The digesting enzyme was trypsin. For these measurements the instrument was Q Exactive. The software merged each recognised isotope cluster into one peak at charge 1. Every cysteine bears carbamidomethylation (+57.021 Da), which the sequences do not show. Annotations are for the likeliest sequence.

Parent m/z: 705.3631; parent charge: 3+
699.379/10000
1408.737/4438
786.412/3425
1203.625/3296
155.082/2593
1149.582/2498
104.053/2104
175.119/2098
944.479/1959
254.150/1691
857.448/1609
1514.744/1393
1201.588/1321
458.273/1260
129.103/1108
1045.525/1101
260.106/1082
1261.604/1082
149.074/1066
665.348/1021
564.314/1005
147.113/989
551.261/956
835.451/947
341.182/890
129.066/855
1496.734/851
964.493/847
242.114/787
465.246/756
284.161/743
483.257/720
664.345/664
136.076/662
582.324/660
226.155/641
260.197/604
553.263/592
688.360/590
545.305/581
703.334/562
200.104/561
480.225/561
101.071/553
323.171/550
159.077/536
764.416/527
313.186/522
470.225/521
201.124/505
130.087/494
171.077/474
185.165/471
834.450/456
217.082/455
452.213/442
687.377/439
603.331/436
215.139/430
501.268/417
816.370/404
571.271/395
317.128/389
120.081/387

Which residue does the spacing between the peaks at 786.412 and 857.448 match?
The gap equals 71.036 and corresponds to alanine (A), which has a residue mass of 71.037.

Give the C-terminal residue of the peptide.
Arginine, R.

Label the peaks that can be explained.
{"175.119": "y1", "458.273": "y4", "545.305": "y5", "699.379": "y7", "786.412": "y8", "857.448": "y9", "944.479": "y10", "1045.525": "y11", "1261.604": "y13", "1514.744": "y16", "129.066": "b2", "200.104": "b3", "501.268": "b6", "1496.734": "y16-H2O", "483.257": "b6-H2O", "582.324": "b7-H2O", "101.071": "a2", "155.082": "internal PG", "159.077": "internal AS", "215.139": "internal TL", "217.082": "internal SE", "242.114": "internal SPG", "254.150": "internal VPG", "284.161": "internal PSV", "341.182": "internal PGVS", "470.225": "internal PGVSE", "571.271": "internal PGVSET"}

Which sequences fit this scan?
GAASTLVPGVSETSASPGSPSVR
Confidence in the match: 99%

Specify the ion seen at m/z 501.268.
The ion b6 accounts for m/z 501.268: the first 6 residues (GAASTL), charge 1+.

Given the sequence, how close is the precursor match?
A theoretical m/z of 705.3623 puts the error at +1.1 ppm.

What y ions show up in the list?
y1, y4, y5, y7, y8, y9, y10, y11, y13 and y16.